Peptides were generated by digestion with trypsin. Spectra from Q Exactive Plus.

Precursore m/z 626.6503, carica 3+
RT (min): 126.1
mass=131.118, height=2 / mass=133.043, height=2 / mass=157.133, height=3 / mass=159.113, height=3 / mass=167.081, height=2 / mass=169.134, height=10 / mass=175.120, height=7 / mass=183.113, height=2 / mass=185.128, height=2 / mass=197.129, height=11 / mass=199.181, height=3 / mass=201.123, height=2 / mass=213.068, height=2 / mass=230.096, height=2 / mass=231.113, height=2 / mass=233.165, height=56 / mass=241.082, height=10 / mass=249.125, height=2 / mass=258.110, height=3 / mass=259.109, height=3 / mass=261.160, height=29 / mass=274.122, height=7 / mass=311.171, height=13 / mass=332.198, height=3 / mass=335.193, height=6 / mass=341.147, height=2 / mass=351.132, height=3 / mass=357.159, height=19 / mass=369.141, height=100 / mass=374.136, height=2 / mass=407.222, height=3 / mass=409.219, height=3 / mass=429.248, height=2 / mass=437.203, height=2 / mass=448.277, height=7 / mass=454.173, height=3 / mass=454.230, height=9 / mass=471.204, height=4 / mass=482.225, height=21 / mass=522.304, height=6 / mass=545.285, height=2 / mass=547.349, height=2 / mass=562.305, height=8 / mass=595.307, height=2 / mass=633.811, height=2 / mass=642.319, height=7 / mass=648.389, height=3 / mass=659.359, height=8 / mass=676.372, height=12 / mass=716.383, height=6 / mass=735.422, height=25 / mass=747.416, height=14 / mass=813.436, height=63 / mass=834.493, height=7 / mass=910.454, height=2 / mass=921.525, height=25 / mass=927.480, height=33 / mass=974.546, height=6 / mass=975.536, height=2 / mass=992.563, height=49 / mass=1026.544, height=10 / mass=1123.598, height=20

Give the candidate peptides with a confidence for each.
[Gln->pyro-Glu]-QEQLIC[Carbamidomethyl]PVNPGHLSFR [99%]

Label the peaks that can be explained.
175.120 is y1, 409.219 is y3, 522.304 is y4, 659.359 is y5, 716.383 is y6, 813.436 is y7, 407.222 is y7^2, 927.480 is y8, 1026.544 is y9, 1123.598 is y10, 562.305 is y10^2, 642.319 is y11^2, 241.082 is b2, 369.141 is b3, 482.225 is b4, 595.307 is b5, 910.454 is y8-17, 633.811 is y11-17^2, 351.132 is b3-18, 341.147 is a3, 454.230 is a4, 169.134 is PV-28 internal, 183.113 is LS-18 internal, 197.129 is PV internal, 201.123 is LS internal, 258.110 is EQ internal, 274.122 is IC[Carbamidomethyl] internal, 311.171 is PVN internal, 357.159 is C[Carbamidomethyl]PV internal, 471.204 is C[Carbamidomethyl]PVN internal, 133.043 is imm. C(cam)
Probable co-eluting peptide: FLASVSTVLTSK (2+, m/z 626.86): 261.160 is b2, 332.198 is b3, 335.193 is y3, 448.277 is y4, 547.349 is y5, 648.389 is y6, 735.422 is y7, 834.493 is y8, 921.525 is y9, 992.563 is y10